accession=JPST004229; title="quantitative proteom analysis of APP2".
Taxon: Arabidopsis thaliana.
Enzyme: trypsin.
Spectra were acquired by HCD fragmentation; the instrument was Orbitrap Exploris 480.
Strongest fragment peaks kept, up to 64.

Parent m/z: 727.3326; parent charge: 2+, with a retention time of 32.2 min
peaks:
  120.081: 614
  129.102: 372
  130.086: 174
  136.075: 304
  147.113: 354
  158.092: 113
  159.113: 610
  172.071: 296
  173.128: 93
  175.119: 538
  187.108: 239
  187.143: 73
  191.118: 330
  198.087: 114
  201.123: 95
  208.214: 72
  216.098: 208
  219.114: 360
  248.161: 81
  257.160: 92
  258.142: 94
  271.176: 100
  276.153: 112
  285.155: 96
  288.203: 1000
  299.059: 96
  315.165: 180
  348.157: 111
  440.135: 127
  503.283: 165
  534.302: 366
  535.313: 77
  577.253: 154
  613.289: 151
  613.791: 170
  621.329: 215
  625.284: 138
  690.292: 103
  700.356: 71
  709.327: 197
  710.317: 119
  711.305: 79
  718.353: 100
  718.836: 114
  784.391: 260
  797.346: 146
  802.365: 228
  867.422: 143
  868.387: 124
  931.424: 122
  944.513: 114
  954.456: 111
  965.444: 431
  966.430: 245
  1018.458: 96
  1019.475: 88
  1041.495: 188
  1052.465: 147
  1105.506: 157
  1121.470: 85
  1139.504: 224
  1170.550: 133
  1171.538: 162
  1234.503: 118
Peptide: SVQSSPAGYWDEK (0.99)
Modifications: none
Molecular formula: C64H92N16O23
Calculated monoisotopic mass: 1452.6521 Da
Precursor mass error: -1.0 ppm
Intensity explained: 32%
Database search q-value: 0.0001
Neutral mass: 1452.651 Da
Stretches of unproven order: S1-V2, G8-Y9, W10-D11
Ions assigned: 129.102 is y1-H2O+; 130.086 is y1-NH3+; 136.075 is imm(Y); 147.113 is y1+; 159.113 is a2+; 187.108 is b2+; 258.142 is y2-H2O+; 276.153 is y2+; 315.165 is b3+; 577.253 is y4+; 625.284 is y11-H2O++; 690.292 is internal PAGYWD; 797.346 is y6+; 868.387 is y7+; 965.444 is y8+; 1052.465 is y9+; 1121.470 is y10-H2O+; 1139.504 is y10+